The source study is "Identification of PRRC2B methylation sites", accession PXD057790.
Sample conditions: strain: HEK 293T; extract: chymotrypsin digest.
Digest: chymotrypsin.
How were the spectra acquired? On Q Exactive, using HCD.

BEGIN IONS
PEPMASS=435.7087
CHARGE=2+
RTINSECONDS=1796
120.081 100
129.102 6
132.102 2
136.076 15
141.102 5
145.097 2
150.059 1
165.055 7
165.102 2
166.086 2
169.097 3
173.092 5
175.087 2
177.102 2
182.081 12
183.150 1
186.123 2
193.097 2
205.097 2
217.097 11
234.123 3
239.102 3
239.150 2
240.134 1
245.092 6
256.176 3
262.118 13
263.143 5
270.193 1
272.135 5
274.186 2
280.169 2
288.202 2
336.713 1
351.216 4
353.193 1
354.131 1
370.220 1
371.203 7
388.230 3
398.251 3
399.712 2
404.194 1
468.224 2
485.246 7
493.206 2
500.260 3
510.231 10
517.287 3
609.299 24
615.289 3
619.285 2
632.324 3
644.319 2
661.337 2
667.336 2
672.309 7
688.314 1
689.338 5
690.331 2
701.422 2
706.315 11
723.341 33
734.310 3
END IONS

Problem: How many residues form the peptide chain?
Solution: Residues: 7.

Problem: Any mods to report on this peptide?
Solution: Yes. Modification list: deamidation on N5.

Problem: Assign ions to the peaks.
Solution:
m/z 182.08: y1
m/z 239.10: y2
m/z 354.13: y3
m/z 510.23: y4
m/z 609.30: y5
m/z 723.34: y6
m/z 262.12: b2
m/z 517.29: b4
m/z 689.34: b6
m/z 493.21: y4-17
m/z 706.32: y6-17
m/z 245.09: b2-17
m/z 500.26: b4-17
m/z 615.29: b5-17
m/z 672.31: b6-17
m/z 234.12: a2
m/z 661.34: a6
m/z 256.18: internal VR
m/z 272.14: internal RN(deam)
m/z 370.22: internal NVR
m/z 371.20: internal VRN(deam)
m/z 485.25: internal NVRN(deam)
m/z 120.08: immonium F
m/z 136.08: immonium Y

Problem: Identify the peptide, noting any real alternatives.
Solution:
* FNVRN(deam)GY [0.99]